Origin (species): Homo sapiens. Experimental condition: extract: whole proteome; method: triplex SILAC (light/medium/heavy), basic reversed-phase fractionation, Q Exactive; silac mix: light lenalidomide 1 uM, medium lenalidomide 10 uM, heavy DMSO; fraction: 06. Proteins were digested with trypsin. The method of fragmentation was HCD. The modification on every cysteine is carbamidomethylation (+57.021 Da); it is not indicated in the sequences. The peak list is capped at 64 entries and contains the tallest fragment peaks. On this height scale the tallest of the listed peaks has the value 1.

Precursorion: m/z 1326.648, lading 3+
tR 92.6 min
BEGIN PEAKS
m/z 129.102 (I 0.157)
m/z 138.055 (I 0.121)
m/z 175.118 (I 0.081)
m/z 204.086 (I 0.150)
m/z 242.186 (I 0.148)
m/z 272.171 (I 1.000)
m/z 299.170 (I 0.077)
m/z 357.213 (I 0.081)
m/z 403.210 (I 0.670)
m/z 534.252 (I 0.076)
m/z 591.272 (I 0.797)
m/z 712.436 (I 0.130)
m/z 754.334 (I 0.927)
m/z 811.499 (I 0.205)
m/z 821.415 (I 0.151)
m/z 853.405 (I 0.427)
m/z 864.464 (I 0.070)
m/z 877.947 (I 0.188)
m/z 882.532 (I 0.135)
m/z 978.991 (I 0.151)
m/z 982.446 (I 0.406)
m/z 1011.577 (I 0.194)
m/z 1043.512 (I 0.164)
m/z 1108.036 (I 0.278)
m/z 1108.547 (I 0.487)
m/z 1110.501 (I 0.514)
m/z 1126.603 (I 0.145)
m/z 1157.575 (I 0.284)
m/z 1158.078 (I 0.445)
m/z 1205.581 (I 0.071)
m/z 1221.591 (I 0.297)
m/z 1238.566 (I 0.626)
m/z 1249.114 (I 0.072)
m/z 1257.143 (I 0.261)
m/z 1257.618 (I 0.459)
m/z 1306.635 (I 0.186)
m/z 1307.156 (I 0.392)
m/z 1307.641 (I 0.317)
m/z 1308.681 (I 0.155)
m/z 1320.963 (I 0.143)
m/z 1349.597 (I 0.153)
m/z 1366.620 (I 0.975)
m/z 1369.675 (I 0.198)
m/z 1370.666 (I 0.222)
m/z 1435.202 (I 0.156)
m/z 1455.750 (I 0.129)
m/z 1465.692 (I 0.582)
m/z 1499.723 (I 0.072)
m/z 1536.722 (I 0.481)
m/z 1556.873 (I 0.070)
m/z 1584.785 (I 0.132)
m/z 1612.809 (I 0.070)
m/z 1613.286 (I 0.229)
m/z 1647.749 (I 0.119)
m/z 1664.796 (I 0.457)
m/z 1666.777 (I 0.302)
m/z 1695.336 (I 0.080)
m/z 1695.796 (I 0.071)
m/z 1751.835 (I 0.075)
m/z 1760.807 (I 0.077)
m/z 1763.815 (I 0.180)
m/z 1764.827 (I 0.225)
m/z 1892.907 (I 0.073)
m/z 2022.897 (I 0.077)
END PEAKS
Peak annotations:
y1	175.118
y2	272.171
y3	403.210
y4	534.252
y5	591.272
y6	754.334
y7	853.405
y8	982.446
y9	1110.501
y10	1238.566
y11	1366.620
y12	1465.692
y13	1536.722
y14	1664.796
y16	1892.907
b2	242.186
b3	357.213
b6	712.436
b7	811.499
b8	882.532
b9	1011.577
b10	1126.603
b13	1455.750
b14	1584.785
b15 2+	821.415
b16 2+	877.947
b18 2+	978.991
b19 2+	1043.512
b20 2+	1108.036
b21 2+	1157.575
b22 2+	1221.591
b23 2+	1257.143
b24 2+	1306.635
b25 2+	1370.666
b29 2+	1612.809
y11-NH3	1349.597
y14-NH3	1647.749
parent-NH3 3+	1320.963
VQA internal	299.170
b20 2+ isotope	1108.547
b21 2+ isotope	1158.078
Best candidate: LKDINKVAEDLESEGLMAEEVQAVQQQEVYGMMPR
Confidence: 0.99
Matched intensity: 78%; Residues the ladder does not order: L1-K2, I4-K6, L11-S13, M17-A18